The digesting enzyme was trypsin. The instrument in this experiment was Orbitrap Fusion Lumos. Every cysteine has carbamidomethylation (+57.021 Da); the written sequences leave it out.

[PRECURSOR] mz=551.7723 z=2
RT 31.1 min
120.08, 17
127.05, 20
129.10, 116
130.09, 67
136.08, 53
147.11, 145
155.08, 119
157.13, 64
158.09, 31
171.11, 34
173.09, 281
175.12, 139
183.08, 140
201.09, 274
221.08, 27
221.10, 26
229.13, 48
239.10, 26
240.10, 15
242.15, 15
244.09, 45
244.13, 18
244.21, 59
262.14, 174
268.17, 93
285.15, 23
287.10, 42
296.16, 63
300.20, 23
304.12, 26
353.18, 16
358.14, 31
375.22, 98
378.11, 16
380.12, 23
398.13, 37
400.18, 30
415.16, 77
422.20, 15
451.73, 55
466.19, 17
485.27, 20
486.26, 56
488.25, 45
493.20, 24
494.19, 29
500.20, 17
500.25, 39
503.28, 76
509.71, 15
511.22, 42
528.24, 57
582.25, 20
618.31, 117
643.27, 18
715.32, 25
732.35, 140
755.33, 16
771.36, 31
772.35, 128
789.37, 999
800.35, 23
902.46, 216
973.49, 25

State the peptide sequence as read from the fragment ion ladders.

Taking the precursor at m/z 551.7723 with its charge of 2+, we get a neutral mass of 1101.530 Da.

The y-ion series, read from the C-terminus, with a start of 19.018 (water plus a proton):
y1 147.11: +128.09 = K
y2 262.14: +115.03 = D
y3 375.22: +113.08 = L/I
y4 503.28: +128.06 = Q
y5 618.31: +115.03 = D
y6 732.35: +114.04 = N
y7 789.37: +57.02 = G
y8 902.46: +113.09 = L/I
y9 973.49: +71.03 = A
Last y ion to whole peptide (MH+): 129.05 = E

The spectrum matches EAIGNDQIDK, whose calculated mass is 1101.530 Da. Telling L from I takes more than these masses.

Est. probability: 0.99
Ion assignments:
147.11: y1
262.14: y2
375.22: y3
503.28: y4
618.31: y5
732.35: y6
789.37: y7
902.46: y8
451.73: y8(2+)
973.49: y9
201.09: b2
129.10: y1-18
130.09: y1-17
244.13: y2-18
485.27: y4-18
486.26: y4-17
715.32: y6-17
771.36: y7-18
772.35: y7-17
183.08: b2-18
296.16: b3-18
353.18: b4-18
582.25: b6-18
173.09: a2
171.11: internal IG
242.15: internal QI
244.09: internal DQ
285.15: internal IGN
287.10: internal GND
358.14: internal NDQ
400.18: internal IGND
415.16: internal GNDQ